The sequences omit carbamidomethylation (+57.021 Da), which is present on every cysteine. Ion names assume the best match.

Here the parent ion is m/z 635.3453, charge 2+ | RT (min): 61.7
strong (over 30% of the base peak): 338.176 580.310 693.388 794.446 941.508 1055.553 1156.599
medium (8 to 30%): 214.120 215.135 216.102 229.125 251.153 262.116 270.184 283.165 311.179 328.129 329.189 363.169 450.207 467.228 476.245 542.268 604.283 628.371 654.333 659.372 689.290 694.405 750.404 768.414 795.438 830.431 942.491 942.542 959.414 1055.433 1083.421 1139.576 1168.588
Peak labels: 338.176 y2 +YR, 467.228 y3 +E, 580.310 y4 +I, 693.388 y5 +L, 794.446 y6 +T, 941.508 y7 +F, 1055.553 y8 +N, 1156.599 y9 +T, 215.135 b2 +IT, 476.245 b4 +NF, 450.207 y3-NH3, 1139.576 y9-NH3, 363.169 internal-TNF
Sequence: ITNFTLIEYR - 99%
Modified residues: none
Formula: C59H92N14O17
Mass error: -0.3 ppm
Share of listed intensity explained: 55%
Order not fixed by the main ion series: Y9-R10

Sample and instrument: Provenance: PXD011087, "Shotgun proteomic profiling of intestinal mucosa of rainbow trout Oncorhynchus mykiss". Sample source (organism): Oncorhynchus mykiss. Proteins were subjected to digestion with trypsin. Acquired on TripleTOF 5600.